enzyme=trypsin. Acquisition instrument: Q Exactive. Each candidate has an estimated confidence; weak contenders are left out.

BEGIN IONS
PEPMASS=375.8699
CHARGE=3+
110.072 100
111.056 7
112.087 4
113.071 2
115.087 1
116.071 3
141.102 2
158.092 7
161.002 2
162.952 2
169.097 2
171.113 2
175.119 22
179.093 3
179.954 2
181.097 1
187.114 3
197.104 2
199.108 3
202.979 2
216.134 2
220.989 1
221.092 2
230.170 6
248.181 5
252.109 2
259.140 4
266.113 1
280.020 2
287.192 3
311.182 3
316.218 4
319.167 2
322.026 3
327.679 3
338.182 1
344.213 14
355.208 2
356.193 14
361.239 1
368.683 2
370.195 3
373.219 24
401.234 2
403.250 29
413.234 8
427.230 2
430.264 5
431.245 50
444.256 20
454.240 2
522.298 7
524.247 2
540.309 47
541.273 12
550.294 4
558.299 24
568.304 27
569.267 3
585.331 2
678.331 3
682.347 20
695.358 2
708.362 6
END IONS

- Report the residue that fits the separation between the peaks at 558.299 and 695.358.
  The gap amounts to 137.059; the matching residue is histidine (H) at residue mass 137.059.

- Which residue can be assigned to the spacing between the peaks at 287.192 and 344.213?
  The gap amounts to 57.021; the matching residue is glycine (G) at residue mass 57.021.

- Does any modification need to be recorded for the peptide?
  Yes. Mods: a TMT 6/10/11-plex tag on the N-terminus.

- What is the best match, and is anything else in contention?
  1) [+229.1629]-GGSHNAPTR (secure)

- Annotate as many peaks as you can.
  110.072 = immonium H, 112.087 = immonium R-NH3, 141.102 = int AP-CO, 158.092 = y1-NH3, 169.097 = int AP, 171.113 = int PT-CO, 175.119 = y1, 181.097 = int PT-H2O, 187.114 = y3^2+, 199.108 = int PT, 230.170 = intact tag, 252.109 = int HN, 259.140 = y2-NH3, 287.192 = b1, 316.218 = a2, 344.213 = b2, 355.208 = y3-H2O, 356.193 = y3-NH3, 368.683 = b6-NH3^2+, 370.195 = precursor-NH3^3+, 373.219 = y3, 403.250 = a3, 413.234 = b3-H2O, 427.230 = y4-NH3, 431.245 = b3, 444.256 = y4, 540.309 = a4, 541.273 = y5-NH3, 550.294 = b4-H2O, 558.299 = y5, 568.304 = b4, 678.331 = y6-NH3, 682.347 = b5, 695.358 = y6

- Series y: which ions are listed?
  y1, y3, y4, y5 and y6.